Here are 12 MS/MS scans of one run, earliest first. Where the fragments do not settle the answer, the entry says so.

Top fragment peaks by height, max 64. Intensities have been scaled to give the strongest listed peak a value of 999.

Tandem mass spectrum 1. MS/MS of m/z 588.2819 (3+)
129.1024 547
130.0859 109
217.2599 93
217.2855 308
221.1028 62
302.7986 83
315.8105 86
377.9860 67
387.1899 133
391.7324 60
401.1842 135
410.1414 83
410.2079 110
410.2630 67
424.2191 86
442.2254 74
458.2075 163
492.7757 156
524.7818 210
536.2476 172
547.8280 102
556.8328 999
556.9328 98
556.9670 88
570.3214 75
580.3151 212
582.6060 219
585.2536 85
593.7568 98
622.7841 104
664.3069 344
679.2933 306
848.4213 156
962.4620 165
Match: RSYEQHNGVDGNMKK
Reliability: very likely
Other candidates: none found
Share of listed intensity explained: 43%
Residues the ladder does not order: R1-E4, G8-D10, G11-N12, M13-K15
Annotation: y1-H2O 129.1024 | y1-NH3 130.0859 | b6++ 401.1842 | b7++ 458.2075 | b4 536.2476 | parent-NH3+++ 582.6060 | b10-NH3++ 585.2536 | b10++ 593.7568 | b5 664.3069 | b12++ 679.2933 | y8 848.4213 | y9 962.4620

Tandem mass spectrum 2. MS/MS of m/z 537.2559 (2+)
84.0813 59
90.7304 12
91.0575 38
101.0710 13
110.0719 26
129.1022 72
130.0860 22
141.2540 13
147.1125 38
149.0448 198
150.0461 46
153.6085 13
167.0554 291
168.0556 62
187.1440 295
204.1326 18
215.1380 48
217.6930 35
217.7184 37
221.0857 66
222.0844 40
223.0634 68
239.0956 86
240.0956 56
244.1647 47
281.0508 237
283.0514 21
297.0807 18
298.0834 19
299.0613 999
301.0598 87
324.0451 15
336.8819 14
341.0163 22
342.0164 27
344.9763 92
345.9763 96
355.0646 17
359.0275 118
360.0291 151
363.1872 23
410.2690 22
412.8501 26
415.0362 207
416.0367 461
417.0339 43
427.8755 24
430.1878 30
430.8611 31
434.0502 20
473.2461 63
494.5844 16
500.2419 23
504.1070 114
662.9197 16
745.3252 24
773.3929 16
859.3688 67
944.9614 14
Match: TLNNMHSEK
Reliability: very likely
Other candidates: none found
Share of listed intensity explained: 15%
Residues the ladder does not order: T1-L2, N4-M5, S7-E8
Annotation: imm K-NH3 84.0813 | imm H 110.0719 | y1-H2O 129.1022 | y1-NH3 130.0860 | y1 147.1125 | a2 187.1440 | b2 215.1380 | y3 363.1872 | y7++ 430.1878 | y4 500.2419 | y6 745.3252 | y7 859.3688

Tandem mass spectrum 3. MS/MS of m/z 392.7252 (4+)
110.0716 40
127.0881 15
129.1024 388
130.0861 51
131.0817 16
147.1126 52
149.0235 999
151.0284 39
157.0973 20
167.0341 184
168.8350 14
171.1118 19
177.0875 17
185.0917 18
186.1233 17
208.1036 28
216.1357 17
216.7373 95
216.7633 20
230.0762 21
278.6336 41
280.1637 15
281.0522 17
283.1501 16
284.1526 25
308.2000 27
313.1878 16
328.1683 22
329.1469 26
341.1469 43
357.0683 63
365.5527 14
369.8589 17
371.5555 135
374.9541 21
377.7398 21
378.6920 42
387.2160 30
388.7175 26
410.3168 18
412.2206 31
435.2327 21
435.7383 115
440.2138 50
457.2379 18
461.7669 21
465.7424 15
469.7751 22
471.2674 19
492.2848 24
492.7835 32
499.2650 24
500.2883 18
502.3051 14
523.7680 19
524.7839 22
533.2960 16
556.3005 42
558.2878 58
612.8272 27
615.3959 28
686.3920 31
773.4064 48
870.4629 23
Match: KDNVLKPSKGPQEK
Reliability: very likely
Other candidates: none found
Share of listed intensity explained: 28%
Residues the ladder does not order: K1-V4, L5-K6, G10-E13
Annotation: y1-H2O 129.1024 | y1-NH3 130.0861 | y1 147.1126 | a2 216.1357 | b3-NH3 341.1469 | y7-NH3++ 378.6920 | y7++ 387.2160 | y8++ 435.7383 | b4-NH3 440.2138 | b4 457.2379 | y5 558.2878 | y6 686.3920 | y7 773.4064 | y8 870.4629

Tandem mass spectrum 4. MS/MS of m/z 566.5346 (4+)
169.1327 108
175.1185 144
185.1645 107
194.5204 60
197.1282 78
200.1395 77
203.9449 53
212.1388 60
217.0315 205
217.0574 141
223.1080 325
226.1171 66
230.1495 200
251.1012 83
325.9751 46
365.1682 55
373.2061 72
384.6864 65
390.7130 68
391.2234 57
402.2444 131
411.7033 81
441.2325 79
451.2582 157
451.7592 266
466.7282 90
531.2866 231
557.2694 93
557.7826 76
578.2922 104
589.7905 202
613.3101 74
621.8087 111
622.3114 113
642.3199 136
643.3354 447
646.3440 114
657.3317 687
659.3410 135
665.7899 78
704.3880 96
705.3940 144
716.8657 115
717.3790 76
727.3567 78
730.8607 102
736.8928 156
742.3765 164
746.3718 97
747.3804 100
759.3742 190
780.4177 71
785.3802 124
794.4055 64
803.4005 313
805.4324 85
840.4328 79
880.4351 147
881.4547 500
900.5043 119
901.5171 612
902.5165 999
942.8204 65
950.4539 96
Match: SRGQLERSPSGSAFGSQENLR
Reliability: very likely
Other candidates: none found
Share of listed intensity explained: 28%
Residues the ladder does not order: S1-G11, N19-L20
Annotation: y1 175.1185 | y3 402.2444 | y8-H2O++ 466.7282 | y4 531.2866 | b11++ 578.2922 | b12++ 621.8087 | b12++ iso1 622.3114 | y5-NH3 642.3199 | b13++ 657.3317 | y5 659.3410 | b14++ 730.8607 | y6 746.3718 | b15++ 759.3742 | y7-H2O 785.3802 | y7 803.4005 | y8 950.4539

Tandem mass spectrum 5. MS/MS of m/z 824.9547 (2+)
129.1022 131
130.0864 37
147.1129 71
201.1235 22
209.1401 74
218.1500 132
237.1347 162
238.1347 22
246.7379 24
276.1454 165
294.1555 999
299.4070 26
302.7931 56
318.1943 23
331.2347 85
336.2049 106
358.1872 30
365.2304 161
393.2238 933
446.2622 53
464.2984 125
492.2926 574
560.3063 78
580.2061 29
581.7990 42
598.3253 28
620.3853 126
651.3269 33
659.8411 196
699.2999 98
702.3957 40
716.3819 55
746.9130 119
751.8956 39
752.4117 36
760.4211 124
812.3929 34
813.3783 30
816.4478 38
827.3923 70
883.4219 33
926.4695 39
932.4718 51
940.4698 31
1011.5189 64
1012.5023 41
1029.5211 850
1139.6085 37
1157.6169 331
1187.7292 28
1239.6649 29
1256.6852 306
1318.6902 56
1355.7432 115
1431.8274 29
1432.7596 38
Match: KGPEDTAQLAHAVLAK
Reliability: very likely
Other candidates: none found
Share of listed intensity explained: 15%
Residues the ladder does not order: K1-Q8, H11-V13
Annotation: y1-H2O 129.1022 | y1-NH3 130.0864 | y1 147.1129 | y2-NH3 201.1235 | y2 218.1500 | y3 331.2347 | b13-NH3++ 651.3269 | b13++ 659.8411 | b14++ 716.3819 | b15++ 751.8956 | parent-NH3++ 816.4478 | b8 827.3923 | b9 940.4698 | b10 1011.5189 | b13 1318.6902

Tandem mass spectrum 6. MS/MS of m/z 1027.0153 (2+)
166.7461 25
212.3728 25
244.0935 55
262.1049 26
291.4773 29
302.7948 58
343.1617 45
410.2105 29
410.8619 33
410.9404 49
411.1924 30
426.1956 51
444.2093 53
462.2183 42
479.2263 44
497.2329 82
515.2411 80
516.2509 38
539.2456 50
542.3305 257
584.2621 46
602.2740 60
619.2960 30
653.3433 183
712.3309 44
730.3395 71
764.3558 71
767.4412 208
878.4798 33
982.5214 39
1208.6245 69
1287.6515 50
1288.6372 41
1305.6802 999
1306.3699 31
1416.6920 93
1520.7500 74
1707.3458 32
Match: SSSVTASQPPESQPQPGLQK
Reliability: very likely
Other candidates: none found
Share of listed intensity explained: 71%
Residues the ladder does not order: V4-T5, A6-Q8, P10-E11, S12-Q13, P14-Q15, P16-K20
Annotation: b3-H2O 244.0935 | b3 262.1049 | b4-H2O 343.1617 | b5-H2O 444.2093 | b5 462.2183 | b6-H2O 515.2411 | internal PPESQ 539.2456 | y5 542.3305 | b7-H2O 602.2740 | y12++ 653.3433 | b8-H2O 730.3395 | y7 767.4412 | y8-NH3 878.4798 | y9 982.5214 | y11 1208.6245 | y12-NH3 1288.6372 | y12 1305.6802

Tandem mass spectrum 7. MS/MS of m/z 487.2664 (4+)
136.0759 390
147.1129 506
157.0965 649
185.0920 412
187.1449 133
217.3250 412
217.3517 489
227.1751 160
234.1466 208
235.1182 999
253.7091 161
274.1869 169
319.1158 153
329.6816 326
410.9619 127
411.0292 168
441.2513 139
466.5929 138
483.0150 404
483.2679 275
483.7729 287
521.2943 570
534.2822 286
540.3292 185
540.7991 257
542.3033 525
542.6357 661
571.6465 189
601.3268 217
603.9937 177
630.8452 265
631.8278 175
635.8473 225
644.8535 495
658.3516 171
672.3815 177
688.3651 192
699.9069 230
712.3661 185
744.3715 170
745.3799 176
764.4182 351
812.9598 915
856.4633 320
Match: HPSPELSRLISAHSSLSK
Reliability: very likely
Other candidates: none found
Share of listed intensity explained: 64%
Residues the ladder does not order: H1-P2, L6-A12, S14-L16
Annotation: y1 147.1129 | internal PS-CO 157.0965 | internal PS 185.0920 | internal LI 227.1751 | y2 234.1466 | b2 235.1182 | y6++ 329.6816 | parent-NH3++++ 483.0150 | parent-NH3++++ iso1 483.2679 | y5 521.2943 | y15+++ 542.3033 | y15+++ iso1 542.6357 | b16+++ 571.6465 | b12-H2O++ 635.8473 | b12++ 644.8535 | y6 658.3516 | y13++ 699.9069 | y7-NH3 712.3661 | y14++ 764.4182 | y15++ 812.9598 | y16++ 856.4633

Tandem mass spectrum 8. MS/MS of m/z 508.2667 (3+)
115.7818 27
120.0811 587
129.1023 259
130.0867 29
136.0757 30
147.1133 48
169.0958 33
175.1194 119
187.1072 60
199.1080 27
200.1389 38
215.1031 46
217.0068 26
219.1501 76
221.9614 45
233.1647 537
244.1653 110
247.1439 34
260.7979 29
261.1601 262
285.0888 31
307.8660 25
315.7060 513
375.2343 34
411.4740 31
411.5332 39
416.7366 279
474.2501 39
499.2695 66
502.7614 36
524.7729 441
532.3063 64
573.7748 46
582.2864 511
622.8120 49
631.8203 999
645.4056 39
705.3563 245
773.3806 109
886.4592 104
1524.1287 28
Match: LFVDTDSDVRLSR
Reliability: near certain
Other candidates: none found
Share of listed intensity explained: 79%
Residues the ladder does not order: S7-D8, V9-R10, L11-S12
Annotation: imm F 120.0811 | y1 175.1194 | internal VD-CO 187.1072 | internal VD 215.1031 | internal FV-CO 219.1501 | a2 233.1647 | internal FV 247.1439 | b2 261.1601 | y5++ 315.7060 | y3 375.2343 | y7++ 416.7366 | y8++ 474.2501 | y9++ 524.7729 | y10-NH3++ 573.7748 | y10++ 582.2864 | b11-NH3++ 622.8120 | y11++ 631.8203 | y12++ 705.3563

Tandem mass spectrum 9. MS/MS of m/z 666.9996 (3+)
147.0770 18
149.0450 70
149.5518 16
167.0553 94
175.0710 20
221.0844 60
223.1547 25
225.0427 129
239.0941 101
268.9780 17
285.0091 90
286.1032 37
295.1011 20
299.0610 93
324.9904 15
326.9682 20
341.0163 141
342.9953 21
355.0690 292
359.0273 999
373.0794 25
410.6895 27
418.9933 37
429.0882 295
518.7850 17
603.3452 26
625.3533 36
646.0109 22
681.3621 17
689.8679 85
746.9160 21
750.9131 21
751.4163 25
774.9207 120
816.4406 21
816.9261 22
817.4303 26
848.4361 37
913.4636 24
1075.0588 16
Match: SSEM[Oxidation]GIENVILGMPHRGR
Reliability: very likely
Other candidates: none found
Share of listed intensity explained: 13%
Residues the ladder does not order: G5-I6, N8-V9, I10-R18
Annotation: a2 147.0770 | b2 175.0710 | b3-H2O 286.1032 | y9++ 518.7850 | y11++ 625.3533 | y12-NH3++ 681.3621 | y12++ 689.8679 | y14++ 774.9207 | y15-CH4SO++ 816.4406 | y15++ 848.4361

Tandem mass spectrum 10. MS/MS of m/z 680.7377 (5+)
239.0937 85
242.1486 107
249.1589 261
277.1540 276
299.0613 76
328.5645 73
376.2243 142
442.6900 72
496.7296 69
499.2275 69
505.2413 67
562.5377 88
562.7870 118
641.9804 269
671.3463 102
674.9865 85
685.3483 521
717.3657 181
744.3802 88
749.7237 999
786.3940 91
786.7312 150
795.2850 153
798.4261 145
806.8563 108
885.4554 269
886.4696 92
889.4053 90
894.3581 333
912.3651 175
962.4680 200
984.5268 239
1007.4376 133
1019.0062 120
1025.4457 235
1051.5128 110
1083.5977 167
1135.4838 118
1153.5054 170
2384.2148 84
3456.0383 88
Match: EDQSSHEVLQPLLSSSEGRPFRLGTGANMEK
Reliability: toss-up
Other candidates: none found
Annotation: internal LQ 242.1486 | y18+++ 641.9804 | y20+++ 717.3657 | y21+++ 749.7237 | b7-H2O 795.2850 | b8-H2O 894.3581 | b8 912.3651 | y18++ 962.4680 | b9-H2O 1007.4376 | y19++ 1019.0062 | b9 1025.4457 | b10-H2O 1135.4838 | b10 1153.5054

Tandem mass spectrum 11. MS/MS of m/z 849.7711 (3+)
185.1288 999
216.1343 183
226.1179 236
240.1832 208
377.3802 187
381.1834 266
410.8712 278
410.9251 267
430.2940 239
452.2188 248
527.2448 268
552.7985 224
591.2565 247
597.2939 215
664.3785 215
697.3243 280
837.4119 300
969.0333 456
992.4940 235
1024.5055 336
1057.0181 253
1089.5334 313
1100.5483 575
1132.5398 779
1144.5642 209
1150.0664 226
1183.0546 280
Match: ALVSENFIFSFRNTQEVIAM[Oxidation]SK
Reliability: very likely
Other candidates: none found
Share of listed intensity explained: 42%
Residues the ladder does not order: A1-L2, S4-E5, N6-I8, F9-E16, V17-I18, M20-K22
Annotation: b2 185.1288 | y2-H2O 216.1343 | y3 381.1834 | y4 452.2188 | b6-NH3 597.2939 | y6 664.3785 | y14++ 837.4119 | y17++ 1024.5055 | y19++ 1132.5398

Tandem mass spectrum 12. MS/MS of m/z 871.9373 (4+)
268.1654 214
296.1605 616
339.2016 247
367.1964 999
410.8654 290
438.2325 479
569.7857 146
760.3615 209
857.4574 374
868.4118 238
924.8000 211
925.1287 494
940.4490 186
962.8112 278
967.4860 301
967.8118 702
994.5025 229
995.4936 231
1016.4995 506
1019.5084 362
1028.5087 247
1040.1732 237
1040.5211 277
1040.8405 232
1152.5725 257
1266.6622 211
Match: [Gln->pyro-Glu]-QLAAAFQEEFTVREDLM[Oxidation]GLAIGTHGANIQQAR
Reliability: very likely
Other candidates: none found
Share of listed intensity explained: 67%
Residues the ladder does not order: Q1-A3, E8-I21, G22-T23, G25-R32
Annotation: a3 268.1654 | b3 296.1605 | a4 339.2016 | b4 367.1964 | b5 438.2325 | y8 857.4574 | y25+++ 924.8000 | y25+++ iso1 925.1287 | y26+++ 967.4860 | y26+++ iso1 967.8118 | y9 994.5025 | y27+++ 1016.4995 | y28+++ 1040.1732 | y11 1152.5725

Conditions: The sample comes from Mus musculus. Conditions of this sample: strain: NRAS-mutated mouse melanoma cells; material: cultured melanoma cells; medium: HAM F-12 with 10% fetal bovine serum; extract: anti-ARAF immunoprecipitation, on-bead tryptic digest. Proteins were cut into peptides with trypsin. Instrument: Q Exactive HF-X; fragmentation: HCD.